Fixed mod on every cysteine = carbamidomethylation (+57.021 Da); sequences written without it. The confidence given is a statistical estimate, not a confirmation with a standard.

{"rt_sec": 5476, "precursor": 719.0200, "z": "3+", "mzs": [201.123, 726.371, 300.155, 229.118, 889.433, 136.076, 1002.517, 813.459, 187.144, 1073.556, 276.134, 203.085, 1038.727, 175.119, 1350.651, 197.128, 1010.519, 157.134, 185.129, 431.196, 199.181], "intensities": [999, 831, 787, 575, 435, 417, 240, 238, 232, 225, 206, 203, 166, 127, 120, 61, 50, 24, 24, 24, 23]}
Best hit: DIAMVFQNYALYPHMSVR - 99%
Mass error: -0.4 ppm; Intensity explained: 87%; Cleavages seen: 9 of 17; Precursor neutral mass: 2154.038 Da; Residues the ladder does not order: D1-I2, V5-Q7, N8-Y9, P13-V17
Fragment assignments: a2 = 201.123, y6 = 726.371, b3 = 300.155, b2 = 229.118, y7 = 889.433, immonium Y = 136.076, y8 = 1002.517, y9 = 1073.556, internal-FQ = 276.134, internal-AM = 203.085, y1 = 175.119, y11 = 1350.651, internal-IA-CO = 157.134, internal-IA = 185.129, b4 = 431.196

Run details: The peptides result from digestion with trypsin. Instrument = Q Exactive.